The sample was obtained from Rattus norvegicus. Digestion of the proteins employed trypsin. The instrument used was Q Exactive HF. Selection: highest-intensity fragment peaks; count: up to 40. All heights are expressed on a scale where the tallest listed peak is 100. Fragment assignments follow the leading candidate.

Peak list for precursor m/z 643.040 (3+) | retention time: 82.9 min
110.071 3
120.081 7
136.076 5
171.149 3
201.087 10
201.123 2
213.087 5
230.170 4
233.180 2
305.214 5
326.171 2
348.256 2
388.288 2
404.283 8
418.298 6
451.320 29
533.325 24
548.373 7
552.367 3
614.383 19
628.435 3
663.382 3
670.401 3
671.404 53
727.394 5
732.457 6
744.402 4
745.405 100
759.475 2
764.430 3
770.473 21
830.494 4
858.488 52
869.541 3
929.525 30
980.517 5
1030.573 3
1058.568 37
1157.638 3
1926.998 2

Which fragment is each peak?
| m/z | ion |
|---|---|
| 136.076 | immonium Y |
| 201.087 | int. AE |
| 213.087 | int. PD |
| 305.214 | intact tag |
| 326.171 | int. PDL |
| 404.283 | b(1) |
| 451.320 | y(1) |
| 533.325 | b(2) |
| 614.383 | y(2) |
| 671.404 | y(3) |
| 727.394 | b(4)-H2O |
| 745.405 | b(4) |
| 770.473 | y(4) |
| 830.494 | a(5) |
| 858.488 | b(5) |
| 869.541 | y(5) |
| 929.525 | b(6) |
| 1030.573 | a(7) |
| 1058.568 | b(7) |
| 1157.638 | b(8) |

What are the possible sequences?
[TMTpro]-VEPDLAEVVGYK[TMTpro], very high

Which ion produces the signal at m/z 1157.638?
m/z 1157.638 is assigned as b(8), that is, the first 8 residues (VEPDLAEV), charge 1+.

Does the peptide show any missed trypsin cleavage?
The peptide contains none.